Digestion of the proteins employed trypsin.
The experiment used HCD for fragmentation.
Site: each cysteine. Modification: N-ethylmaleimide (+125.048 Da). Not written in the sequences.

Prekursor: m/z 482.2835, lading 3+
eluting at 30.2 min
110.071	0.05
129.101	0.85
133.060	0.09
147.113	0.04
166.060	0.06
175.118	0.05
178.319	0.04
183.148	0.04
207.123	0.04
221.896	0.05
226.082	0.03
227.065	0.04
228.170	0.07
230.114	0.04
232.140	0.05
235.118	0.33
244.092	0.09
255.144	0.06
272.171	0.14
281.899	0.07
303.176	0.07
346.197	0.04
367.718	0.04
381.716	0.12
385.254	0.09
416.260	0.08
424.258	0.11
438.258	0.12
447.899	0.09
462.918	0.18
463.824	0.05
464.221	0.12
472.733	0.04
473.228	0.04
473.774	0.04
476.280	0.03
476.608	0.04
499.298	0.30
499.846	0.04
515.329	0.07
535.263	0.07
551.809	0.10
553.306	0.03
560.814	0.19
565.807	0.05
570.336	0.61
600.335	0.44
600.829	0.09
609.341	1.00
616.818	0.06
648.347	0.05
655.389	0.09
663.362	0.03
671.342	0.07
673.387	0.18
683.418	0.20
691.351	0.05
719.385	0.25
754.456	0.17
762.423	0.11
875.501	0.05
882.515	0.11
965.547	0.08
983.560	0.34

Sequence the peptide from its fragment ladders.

For precursor m/z 482.2835 and charge 3+: neutral mass 1443.829 Da.

y ladder (C-terminus first), start = water + proton (19.018):
y1 175.118: +156.100 = R
y2 272.171: +97.053 = P
y3 385.254: +113.083 = L/I
y4 499.298: +114.044 = N
y5 570.336: +71.038 = A
y6 683.418: +113.082 = L/I
y7 754.456: +71.038 = A
y8 882.515: +128.059 = Q
y9 983.560: +101.045 = T
Remaining mass between the last y ion and MH+: 461.28 = residues not identified by this step

b ladder, read from the N-terminal end, beginning with a proton (1.007):
b2 228.170: +227.163 = maybe K + V; order not shown
b? 762.423: +534.253 = residues not identified by this step
b? 875.501: +113.078 = L/I

The complement of y 983.560 lies 234.11 from b 228.170: maybe A + Y, or F + S, or H + P; order not shown

These singly charged ions give only part of the sequence: (227.163 Da)(234.11 Da)TQALANLPR. Any L could be I.

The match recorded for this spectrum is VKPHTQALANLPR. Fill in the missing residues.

Gap 227.163 -> VK (227.163)
Gap 234.11 -> PH (234.112)
Total: 1443.831 Da calculated, 1443.829 Da from the precursor.

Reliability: 0.99
Labelled peaks:
| m/z | ion |
|---|---|
| 175.12 | y1 +R |
| 272.17 | y2 +P |
| 385.25 | y3 +L |
| 499.30 | y4 +N |
| 570.34 | y5 +A |
| 683.42 | y6 +L |
| 754.46 | y7 +A |
| 882.52 | y8 +Q |
| 983.56 | y9 +T |
| 560.81 | y10^2 +H |
| 609.34 | y11^2 +P |
| 673.39 | y12^2 +K |
| 228.17 | b2 +VK |
| 346.20 | b6^2 |
| 762.42 | b7 +A |
| 381.72 | b7^2 |
| 875.50 | b8 +L |
| 438.26 | b8^2 |
| 473.77 | b9^2 +A |
| 255.14 | y2-17 |
| 553.31 | y5-17 |
| 965.55 | y9-18 |
| 551.81 | y10-18^2 |
| 600.34 | y11-18^2 |
| 600.83 | y11-17^2 |
| 476.28 | p-18^3 |
| 476.61 | p-17^3 |
| 207.12 | int. PH-28 |
| 230.11 | int. TQ |
| 235.12 | int. PH |
| 464.22 | int. PHTQ |
| 535.26 | int. PHTQA |
| 648.35 | int. PHTQAL |
| 110.07 | imm. H |